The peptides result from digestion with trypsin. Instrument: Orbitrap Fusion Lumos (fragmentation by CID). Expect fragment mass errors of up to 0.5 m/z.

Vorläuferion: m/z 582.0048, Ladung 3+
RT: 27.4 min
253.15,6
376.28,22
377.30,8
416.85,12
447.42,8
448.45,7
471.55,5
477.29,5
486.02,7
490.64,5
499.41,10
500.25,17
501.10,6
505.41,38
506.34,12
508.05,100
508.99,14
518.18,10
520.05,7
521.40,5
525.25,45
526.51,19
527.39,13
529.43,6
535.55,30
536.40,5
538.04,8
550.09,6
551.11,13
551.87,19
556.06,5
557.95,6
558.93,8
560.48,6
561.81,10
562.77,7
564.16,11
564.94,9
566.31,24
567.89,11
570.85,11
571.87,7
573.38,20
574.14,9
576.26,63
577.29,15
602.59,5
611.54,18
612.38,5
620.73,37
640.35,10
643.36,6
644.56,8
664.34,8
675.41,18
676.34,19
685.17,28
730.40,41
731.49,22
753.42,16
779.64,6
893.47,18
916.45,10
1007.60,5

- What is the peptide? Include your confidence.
  VK(tmt)DASPNQVAEK(tmt), near certain

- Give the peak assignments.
  253.15  y2^2
376.28  y1
505.41  y2
506.34  y2 iso1
508.05  y7^2
526.51  b8-H2O^2
535.55  b8^2
611.54  b10-H2O^2
620.73  b10^2
643.36  b4
644.56  y10^2
675.41  y4
685.17  b11^2
730.40  b5
731.49  b5 iso1

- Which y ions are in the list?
  y1, y2, y4, y7 and y10.